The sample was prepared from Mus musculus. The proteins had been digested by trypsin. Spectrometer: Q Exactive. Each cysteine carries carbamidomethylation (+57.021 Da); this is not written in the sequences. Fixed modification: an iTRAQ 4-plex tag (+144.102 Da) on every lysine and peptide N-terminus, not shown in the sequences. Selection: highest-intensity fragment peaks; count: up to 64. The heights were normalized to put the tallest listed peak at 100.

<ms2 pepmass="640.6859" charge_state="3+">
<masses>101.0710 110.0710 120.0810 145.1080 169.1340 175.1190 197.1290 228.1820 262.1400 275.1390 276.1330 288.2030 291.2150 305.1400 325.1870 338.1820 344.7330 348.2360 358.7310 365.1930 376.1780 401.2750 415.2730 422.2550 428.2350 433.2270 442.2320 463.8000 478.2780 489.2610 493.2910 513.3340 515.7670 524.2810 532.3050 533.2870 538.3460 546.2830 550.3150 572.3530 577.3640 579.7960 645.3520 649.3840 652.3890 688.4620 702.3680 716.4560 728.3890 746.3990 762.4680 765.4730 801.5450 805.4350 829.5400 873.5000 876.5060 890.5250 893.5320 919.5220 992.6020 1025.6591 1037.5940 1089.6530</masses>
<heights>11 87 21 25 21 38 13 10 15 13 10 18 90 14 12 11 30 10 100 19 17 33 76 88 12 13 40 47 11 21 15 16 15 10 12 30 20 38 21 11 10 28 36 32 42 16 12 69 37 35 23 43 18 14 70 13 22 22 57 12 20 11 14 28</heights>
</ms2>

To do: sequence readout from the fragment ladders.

Precursor: m/z 640.6859; charge: 3+; neutral mass: 1919.036 Da.

We read the y series from the C-terminus, starting from water plus a proton (19.018):
y1 291.2150: +272.1972 = K(+144.10)
y2 422.2550: +131.0400 = M
y3 550.3150: +128.0600 = Q
y4 649.3840: +99.0690 = V
y5 762.4680: +113.0840 = L/I
y6 890.5250: +128.0570 = Q
y7 1037.5940: +147.0690 = F
Difference between MH+ and the last y ion: 882.45 = unidentified residues

b ladder as read from the N-terminus, with a proton (1.007) as the base:
b1 305.1400: +304.1327 = C(+57.02) with the terminal +144.10
b2 376.1780: +71.0380 = A
b3 489.2610: +113.0830 = L/I
b4 546.2830: +57.0220 = G
b5 645.3520: +99.0690 = V
b6 746.3990: +101.0470 = T

Given the precursor mass, the b ion at 746.3990 and the y ion at 1037.5940 break bonds that are 137.06 apart: H

We match the spectrum to CAIGVTHFQLVQMK, calculated mass 1919.036 Da. These steps cannot tell L from I.

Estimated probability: 99%
Marked peaks: {"101.0710": "immonium Q", "110.0710": "immonium H", "120.0810": "immonium F", "145.1080": "tag ion", "276.1330": "internal FQ", "291.2150": "y1", "305.1400": "b1", "338.1820": "internal VTH", "376.1780": "b2", "422.2550": "y2", "433.2270": "b7-H2O²⁺", "442.2320": "b7²⁺", "489.2610": "b3", "515.7670": "b8²⁺", "532.3050": "y3-H2O", "533.2870": "y3-NH3", "546.2830": "b4", "550.3150": "y3", "579.7960": "b9²⁺", "645.3520": "b5", "649.3840": "y4", "728.3890": "b6-H2O", "746.3990": "b6", "762.4680": "y5", "873.5000": "y6-NH3", "890.5250": "y6", "1037.5940": "y7"}